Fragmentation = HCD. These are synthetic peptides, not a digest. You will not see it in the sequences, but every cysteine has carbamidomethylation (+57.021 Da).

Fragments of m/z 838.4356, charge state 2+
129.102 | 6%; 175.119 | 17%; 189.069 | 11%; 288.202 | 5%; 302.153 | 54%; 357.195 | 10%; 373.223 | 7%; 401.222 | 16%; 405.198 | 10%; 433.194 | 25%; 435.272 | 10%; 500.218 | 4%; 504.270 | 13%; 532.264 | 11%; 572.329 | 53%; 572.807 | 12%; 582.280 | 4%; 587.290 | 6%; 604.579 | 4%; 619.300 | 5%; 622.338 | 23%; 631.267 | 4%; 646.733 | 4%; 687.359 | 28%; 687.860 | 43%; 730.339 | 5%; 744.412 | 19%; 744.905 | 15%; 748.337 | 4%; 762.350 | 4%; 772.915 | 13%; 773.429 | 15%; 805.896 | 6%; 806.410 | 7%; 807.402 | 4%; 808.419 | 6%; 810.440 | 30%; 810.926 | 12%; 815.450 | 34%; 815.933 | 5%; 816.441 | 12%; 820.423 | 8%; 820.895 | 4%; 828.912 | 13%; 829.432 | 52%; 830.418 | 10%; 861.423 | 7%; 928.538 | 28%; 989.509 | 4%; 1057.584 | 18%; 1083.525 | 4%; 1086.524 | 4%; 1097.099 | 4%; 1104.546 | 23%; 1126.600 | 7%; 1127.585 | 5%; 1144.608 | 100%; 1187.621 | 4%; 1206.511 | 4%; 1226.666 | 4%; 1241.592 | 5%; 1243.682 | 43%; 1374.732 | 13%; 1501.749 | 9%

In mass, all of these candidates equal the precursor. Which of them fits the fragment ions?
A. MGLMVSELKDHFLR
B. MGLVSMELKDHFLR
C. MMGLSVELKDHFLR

A, namely MGLMVSELKDHFLR. Ion matches (b and y): 27 for A, 22 for B and 19 for C.

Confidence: confident
Annotated peaks: 1144.608 = y9 | 302.153 = b3 | 572.329 = y4 | 829.432 = prec-H2O++ | 1243.682 = y10 | 687.860 = y11++ | 815.450 = y6 | 928.538 = y7 | 687.359 = y5 | 433.194 = b4 | 1104.546 = b10 | 622.338 = y10++ | 744.412 = y12++ | 1057.584 = y8 | 175.119 = y1 | 401.222 = GLMV internal | 1374.732 = y11 | 772.915 = y13++ | 504.270 = a5 | 572.807 = y9++ | 532.264 = b5 | 189.069 = b2 | 405.198 = a4 | 435.272 = y3 | 1501.749 = b13 | 861.423 = b8 | 1126.600 = y9-H2O | 288.202 = y2 | 619.300 = b6 | 1241.592 = b11 | 730.339 = b7-H2O | 1127.585 = y9-NH3 | 1086.524 = b10-H2O | 989.509 = b9 | 1226.666 = y10-NH3 | 748.337 = b7